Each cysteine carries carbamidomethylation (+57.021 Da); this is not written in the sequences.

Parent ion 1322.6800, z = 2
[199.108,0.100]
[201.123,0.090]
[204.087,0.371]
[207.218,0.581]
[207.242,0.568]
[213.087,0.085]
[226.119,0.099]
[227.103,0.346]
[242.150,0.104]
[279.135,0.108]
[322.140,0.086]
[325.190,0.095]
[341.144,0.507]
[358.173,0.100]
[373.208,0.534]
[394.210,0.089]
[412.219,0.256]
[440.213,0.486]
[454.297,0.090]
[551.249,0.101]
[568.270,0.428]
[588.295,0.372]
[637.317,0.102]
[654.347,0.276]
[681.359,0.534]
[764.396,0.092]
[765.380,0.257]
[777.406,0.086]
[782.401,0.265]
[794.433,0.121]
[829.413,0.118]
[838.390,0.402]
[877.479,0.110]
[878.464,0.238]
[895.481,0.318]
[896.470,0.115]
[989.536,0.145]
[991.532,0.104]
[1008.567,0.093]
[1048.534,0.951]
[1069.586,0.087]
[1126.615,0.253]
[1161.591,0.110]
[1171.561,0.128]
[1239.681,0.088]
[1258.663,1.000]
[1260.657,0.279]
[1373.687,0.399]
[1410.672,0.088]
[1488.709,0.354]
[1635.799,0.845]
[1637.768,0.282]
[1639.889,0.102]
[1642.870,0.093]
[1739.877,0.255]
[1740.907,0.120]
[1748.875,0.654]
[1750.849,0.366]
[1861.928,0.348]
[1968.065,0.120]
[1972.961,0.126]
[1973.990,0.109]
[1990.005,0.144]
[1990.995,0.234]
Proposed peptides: {"ITPENVQIIFDDPLPISYSQPEK as its M+1 isotope": "probable"}
Modifications: none
Calculated mass: 2642.3479 Da
Bond coverage: 11 of 22
Explained peaks:
m/z 199.11: int(TP)
m/z 201.12: int(IS)
m/z 213.09: int(DP)
m/z 226.12: int(QP)
m/z 227.10: int(PE)
m/z 242.15: int(QI)
m/z 341.14: int(PEN)
m/z 373.21: y3
m/z 440.21: int(PENV)
m/z 454.30: int(VQII)
m/z 568.27: int(PENVQ)
m/z 588.30: y5
m/z 637.32: b6-NH3
m/z 654.35: b6
m/z 764.40: b7-H2O
m/z 765.38: b7-NH3
m/z 782.40: b7
m/z 838.39: y7
m/z 877.48: b8-H2O
m/z 878.46: b8-NH3
m/z 895.48: b8
m/z 991.53: b9-NH3
m/z 1008.57: b9
m/z 1048.53: y9
m/z 1258.66: y11
m/z 1373.69: y12
m/z 1488.71: y13
m/z 1635.80: y14
m/z 1748.88: y15
m/z 1861.93: y16
m/z 1972.96: y17-NH3
m/z 1990.01: y17
m/z 1991.00: y17 iso1

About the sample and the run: The biological source of the sample is Homo sapiens. Sample conditions: strain: OVISE; material: cultured cells; genotype: ARID1A mutant with tet-inducible wild-type ARID1A; treatment: vehicle (DMSO); time: 96 h; medium: RPMI 1640 with 10% fetal calf serum. Enzymatic digestion was performed using trypsin. Fragmentation method: HCD.